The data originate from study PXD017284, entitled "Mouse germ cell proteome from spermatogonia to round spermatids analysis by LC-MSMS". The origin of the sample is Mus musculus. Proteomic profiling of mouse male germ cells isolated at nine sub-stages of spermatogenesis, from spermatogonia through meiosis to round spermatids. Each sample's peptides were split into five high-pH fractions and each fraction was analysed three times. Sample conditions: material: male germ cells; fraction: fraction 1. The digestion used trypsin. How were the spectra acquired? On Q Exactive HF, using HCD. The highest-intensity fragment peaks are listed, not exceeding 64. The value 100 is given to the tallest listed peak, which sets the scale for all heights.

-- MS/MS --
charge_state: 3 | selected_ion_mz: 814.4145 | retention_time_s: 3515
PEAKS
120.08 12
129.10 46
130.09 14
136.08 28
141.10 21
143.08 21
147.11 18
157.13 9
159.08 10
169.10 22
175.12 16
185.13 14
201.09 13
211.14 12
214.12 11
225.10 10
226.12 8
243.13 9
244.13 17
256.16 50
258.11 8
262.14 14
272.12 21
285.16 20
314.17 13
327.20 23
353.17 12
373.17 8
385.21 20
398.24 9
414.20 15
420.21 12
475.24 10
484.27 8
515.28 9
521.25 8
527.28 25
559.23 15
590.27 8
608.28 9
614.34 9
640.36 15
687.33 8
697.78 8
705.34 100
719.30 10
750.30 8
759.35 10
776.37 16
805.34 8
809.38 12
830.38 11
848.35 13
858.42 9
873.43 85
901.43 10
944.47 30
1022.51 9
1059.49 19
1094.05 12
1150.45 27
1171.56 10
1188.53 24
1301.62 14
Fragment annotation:
- y1+, 147.11
- y2+, 262.14
- y4+, 420.21
- y5+, 521.25
- y6+, 608.28
- y7+, 705.34
- y7++, 353.17
- y8+, 776.37
- y9+, 873.43
- y10+, 944.47
- y11+, 1059.49
- y12+, 1188.53
- y13+, 1301.62
- y18++, 901.43
- y20++, 1022.51
- b2+, 143.08
- b3+, 256.16
- b4+, 327.20
- b5+, 398.24
- b6+, 527.28
- b7+, 640.36
- y1-H2O+, 129.10
- y1-NH3+, 130.09
- y2-H2O+, 244.13
- y6-H2O+, 590.27
- y7-H2O+, 687.33
- y8-NH3+, 759.35
- internal-AP-CO, 141.10
- internal-AI-CO, 157.13
- internal-SA, 159.08
- internal-AP, 169.10
- internal-AI, 185.13
- internal-AE, 201.09
- internal-EL, 243.13
- internal-AAE, 272.12
- internal-AEL, 314.17
- internal-VSAD, 373.17
- internal-IAAE, 385.21
- internal-PSTSAD, 559.23
Peptide call: AAIAAELVSADKIEDAPAPSTSADK
ID confidence: confident
PTMs: none
Theoretical neutral mass: 2440.2333 Da
Precursor mass error: -4.8 ppm
Intensity explained: 73%
Source protein: Nuclear autoantigenic sperm protein (Nasp, Q99MD9)
Location: 9-33
Organism: Mus musculus
Observed mass: 2440.222 Da
Cleavage: one end was not made by the enzyme